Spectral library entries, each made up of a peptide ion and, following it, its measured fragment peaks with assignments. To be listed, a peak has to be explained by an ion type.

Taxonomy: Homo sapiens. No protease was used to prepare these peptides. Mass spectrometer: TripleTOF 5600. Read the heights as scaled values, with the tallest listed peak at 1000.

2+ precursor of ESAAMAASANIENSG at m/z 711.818
163.069 | 383 <y(2)>
270.112 | 914 <b(3)-H2O>
288.123 | 400 <b(3)>
341.150 | 1000 <b(4)-H2O>
359.170 | 351 <b(4)>
386.205 | 295 <int. SANI>
472.188 | 607 <b(5)-H2O>
501.230 | 469 <y(5)-H2O>
543.220 | 665 <b(6)-H2O>
632.270 | 511 <b(7)>
701.297 | 587 <b(8)-H2O>
773.338 | 818 <y(8)-H2O>
791.362 | 402 <y(8)>
862.412 | 615 <y(9)>
915.408 | 462 <y(10)-H2O>
933.420 | 349 <y(10)>
1017.489 | 286 <b(11)>
1189.509 | 338 <y(13)-NH3>
Assignment confidence: very high

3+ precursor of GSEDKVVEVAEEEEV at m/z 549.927
118.085 | 639 <y(1)>
229.121 | 412 <y(2)-H2O>
472.239 | 368 <b(9)++>
517.231 | 249 <b(5)>
598.286 | 194 <b(6)-H2O>
616.300 | 576 <b(6)>
687.294 | 268 <y(6)-H2O>
715.355 | 437 <b(7)>
826.405 | 154 <b(8)-H2O>
844.406 | 1000 <b(8)>
915.469 | 174 <a(9)>
943.479 | 850 <b(9)>
1014.483 | 230 <y(9)-H2O>
1014.511 | 465 <b(10)>
1143.545 | 210 <b(11)>
1272.591 | 186 <b(12)>
1401.635 | 495 <b(13)>
1530.688 | 314 <b(14)>
1647.749 | 157 <p>
Assignment confidence: very high